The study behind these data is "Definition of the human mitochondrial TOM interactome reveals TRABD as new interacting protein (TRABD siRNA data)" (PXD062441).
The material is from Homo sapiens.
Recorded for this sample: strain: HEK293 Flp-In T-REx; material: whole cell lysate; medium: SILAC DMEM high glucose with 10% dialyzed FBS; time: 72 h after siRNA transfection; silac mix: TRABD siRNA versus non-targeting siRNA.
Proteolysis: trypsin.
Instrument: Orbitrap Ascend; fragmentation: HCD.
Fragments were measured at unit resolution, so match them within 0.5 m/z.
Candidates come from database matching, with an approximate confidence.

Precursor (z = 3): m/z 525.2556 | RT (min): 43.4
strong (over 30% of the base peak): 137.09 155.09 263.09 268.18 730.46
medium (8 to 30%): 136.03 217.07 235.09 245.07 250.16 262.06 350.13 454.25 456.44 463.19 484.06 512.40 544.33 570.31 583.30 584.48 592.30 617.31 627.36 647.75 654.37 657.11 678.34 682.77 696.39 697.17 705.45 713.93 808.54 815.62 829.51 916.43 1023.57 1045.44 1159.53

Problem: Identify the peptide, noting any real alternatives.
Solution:
1. FNEC[+57.0215]GHVLYADIK[+8.0142]	99%

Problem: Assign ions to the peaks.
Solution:
- y2, 268.18
- y1-18, 137.09
- y6, 730.46
- y1, 155.09
- y12^2, 713.93
- y11^2, 657.11
- y5, 617.31
- y8^2, 484.06
- y7, 829.51
- y11-18^2, 647.75
- y10^2, 592.30
- y4, 454.25
- imm Y, 136.03
- b2-17, 245.07
- y9, 1023.57
- y9^2, 512.40
- y10-18^2, 583.30
- y2-18, 250.16
- b2, 262.06

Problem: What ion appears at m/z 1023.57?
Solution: That peak, m/z 1023.57, is y9: the last 9 residues (GHVLYADIK), charge 1+.

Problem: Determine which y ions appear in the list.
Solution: y1, y2, y4, y5, y6, y7, y8, y9, y10, y11 and y12.

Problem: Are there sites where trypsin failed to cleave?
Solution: No missed sites.

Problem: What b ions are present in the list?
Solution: b2.